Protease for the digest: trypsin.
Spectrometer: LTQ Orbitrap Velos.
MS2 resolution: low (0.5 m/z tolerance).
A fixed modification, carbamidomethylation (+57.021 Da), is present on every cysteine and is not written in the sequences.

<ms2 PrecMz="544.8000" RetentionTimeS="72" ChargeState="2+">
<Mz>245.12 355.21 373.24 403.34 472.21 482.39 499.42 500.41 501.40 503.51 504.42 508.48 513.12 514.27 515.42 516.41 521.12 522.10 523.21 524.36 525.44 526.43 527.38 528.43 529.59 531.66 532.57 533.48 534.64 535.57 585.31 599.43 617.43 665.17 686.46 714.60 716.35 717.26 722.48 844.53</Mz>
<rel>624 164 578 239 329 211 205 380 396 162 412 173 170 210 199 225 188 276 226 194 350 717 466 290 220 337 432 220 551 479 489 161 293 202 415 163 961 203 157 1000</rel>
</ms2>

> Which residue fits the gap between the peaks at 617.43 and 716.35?
The spacing comes out at 98.92. That corresponds to valine (V), residue mass 99.07.

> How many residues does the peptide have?
Its length is 10 residues.

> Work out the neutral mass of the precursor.
1087.585 Da, from (m/z − 1.00728) × 2.

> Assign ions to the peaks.
245.12 (y2), 355.21 (y3-18), 373.24 (y3), 403.34 (b4), 472.21 (y4), 504.42 (b5), 585.31 (y5), 599.43 (b6-18), 617.43 (b6), 686.46 (y6), 716.35 (b7), 717.26 (b7 isotope), 844.53 (b8)

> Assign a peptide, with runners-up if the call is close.
AFALTLVQPE (secure, 99%)